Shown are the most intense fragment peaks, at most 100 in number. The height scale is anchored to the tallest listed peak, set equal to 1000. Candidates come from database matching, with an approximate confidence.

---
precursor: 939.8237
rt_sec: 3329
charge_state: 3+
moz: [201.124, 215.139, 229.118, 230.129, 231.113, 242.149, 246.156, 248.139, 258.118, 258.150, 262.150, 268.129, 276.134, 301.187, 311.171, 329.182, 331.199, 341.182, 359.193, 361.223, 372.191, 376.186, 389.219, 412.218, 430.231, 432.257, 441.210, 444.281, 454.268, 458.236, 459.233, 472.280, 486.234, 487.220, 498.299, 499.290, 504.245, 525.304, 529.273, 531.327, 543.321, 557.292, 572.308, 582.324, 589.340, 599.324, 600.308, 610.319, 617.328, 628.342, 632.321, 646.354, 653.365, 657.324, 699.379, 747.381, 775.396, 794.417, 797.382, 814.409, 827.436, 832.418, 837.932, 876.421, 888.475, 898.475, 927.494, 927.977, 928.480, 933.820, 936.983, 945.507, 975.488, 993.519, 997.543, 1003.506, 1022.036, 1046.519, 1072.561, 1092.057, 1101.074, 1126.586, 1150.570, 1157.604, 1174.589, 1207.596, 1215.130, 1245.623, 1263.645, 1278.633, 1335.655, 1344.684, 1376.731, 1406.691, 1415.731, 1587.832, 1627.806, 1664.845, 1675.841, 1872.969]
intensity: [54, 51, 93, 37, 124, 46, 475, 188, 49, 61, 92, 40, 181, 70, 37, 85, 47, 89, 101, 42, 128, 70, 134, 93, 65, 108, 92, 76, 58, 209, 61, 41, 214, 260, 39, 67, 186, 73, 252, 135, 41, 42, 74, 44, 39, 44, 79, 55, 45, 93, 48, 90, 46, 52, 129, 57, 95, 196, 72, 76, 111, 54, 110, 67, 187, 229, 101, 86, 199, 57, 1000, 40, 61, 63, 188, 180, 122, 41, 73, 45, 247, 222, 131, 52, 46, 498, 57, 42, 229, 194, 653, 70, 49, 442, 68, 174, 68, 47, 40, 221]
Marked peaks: int LD-CO at 201.124 | int LD at 229.118 | int AVA at 242.149 | y2 at 246.156 | a2 at 248.139 | b2 at 276.134 | int IGTG at 329.182 | a3 at 361.223 | b3-NH3 at 372.191 | int FLD at 376.186 | b3 at 389.219 | int SPNL at 412.218 | y4-NH3 at 441.210 | y4 at 458.236 | b4-H2O at 486.234 | b4-NH3 at 487.220 | b4 at 504.245 | y5 at 529.273 | b5-H2O at 599.324 | b5-NH3 at 600.308 | int PTSPNL at 610.319 | b5 at 617.328 | y6 at 628.342 | y12++ at 632.321 | b6-NH3 at 657.324 | y7 at 699.379 | b7 at 775.396 | y15++ at 794.417 | b8-H2O at 814.409 | y8 at 827.436 | b8 at 832.418 | y16++ at 837.932 | y9 at 898.475 | b9-H2O at 927.494 | y18-H2O++ at 927.977 | b9-NH3 at 928.480 | prec-H2O+++ at 933.820 | y18++ at 936.983 | b9 at 945.507 | y19++ at 993.519 | y10 at 997.543 | y20++ at 1022.036 | y21++ at 1072.561 | y22-H2O++ at 1092.057 | y22++ at 1101.074 | y11 at 1126.586 | y23++ at 1157.604 | y24++ at 1215.130 | y12 at 1263.645 | y13 at 1376.731 | y15 at 1587.832 | y18 at 1872.969
Likeliest peptide: QFLDIGTGIPTSPNLHEVAQAVAPDAR
Est. probability: 0.99
Formula: C124H197N35O40 | Calculated monoisotopic mass: 2816.4457 Da | Intensity explained: 60% | Bonds covered: 21 of 26 | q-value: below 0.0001 | Residues whose order the peaks leave open: Q1-F2, P10-T11, P13-N14, P24-D25, A26-R27

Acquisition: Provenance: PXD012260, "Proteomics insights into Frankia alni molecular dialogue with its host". Material from Frankia alni ACN14a was analysed. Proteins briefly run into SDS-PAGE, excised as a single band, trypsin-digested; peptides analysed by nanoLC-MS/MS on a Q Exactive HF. Experimental condition: strain: ACN14a. The digestion used trypsin.